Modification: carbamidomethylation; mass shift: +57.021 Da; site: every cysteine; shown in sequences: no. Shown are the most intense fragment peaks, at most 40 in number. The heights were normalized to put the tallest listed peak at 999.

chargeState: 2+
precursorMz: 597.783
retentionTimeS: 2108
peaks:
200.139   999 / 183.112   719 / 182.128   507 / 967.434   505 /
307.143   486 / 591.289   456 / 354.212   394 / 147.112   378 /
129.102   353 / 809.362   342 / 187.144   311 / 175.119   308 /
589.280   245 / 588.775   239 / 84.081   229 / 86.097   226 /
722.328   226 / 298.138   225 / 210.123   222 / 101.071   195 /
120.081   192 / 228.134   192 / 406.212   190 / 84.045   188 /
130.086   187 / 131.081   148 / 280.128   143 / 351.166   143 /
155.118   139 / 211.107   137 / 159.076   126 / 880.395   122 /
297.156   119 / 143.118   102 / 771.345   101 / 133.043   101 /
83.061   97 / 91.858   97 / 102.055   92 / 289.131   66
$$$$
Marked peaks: 200.14 (a2), 967.43 (y9), 307.14 (y2), 591.29 (y5), 147.11 (y1), 129.10 (y1-H2O), 809.36 (y7), 589.28 (precursor-H2O²⁺ iso1), 588.78 (precursor-H2O²⁺), 84.08 (K-NH3 immonium), 722.33 (y6), 298.14 (b3-NH3), 210.12 (b2-H2O), 101.07 (a1), 228.13 (b2), 406.21 (y3), 84.05 (Q-NH3 immonium), 130.09 (y1-NH3), 131.08 (int SA-CO), 211.11 (b2-NH3), 159.08 (int SA), 880.40 (y8), 297.16 (b3-H2O), 771.35 (b8-H2O), 133.04 (C(cam) immonium), 289.13 (y2-H2O)
Plausible peptides: {"QVSASMGQVCK": "near certain, 99%"}
PTMs: only the fixed ones
Calculated monoisotopic mass: 1193.5533 Da
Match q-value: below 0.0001
Taxon: Saccharomyces cerevisiae
Stretches of unproven order: Q1-V2, G7-Q8

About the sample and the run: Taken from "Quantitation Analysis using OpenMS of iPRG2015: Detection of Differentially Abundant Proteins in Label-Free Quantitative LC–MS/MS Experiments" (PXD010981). Source organism: Saccharomyces cerevisiae. Experimental condition: strain: S288c (ATCC 204508); material: tryptic digest of whole cells with spiked-in protein digests; spike-in mixture: sample 1. Enzyme used for proteolysis: trypsin. Setup: Q Exactive, HCD.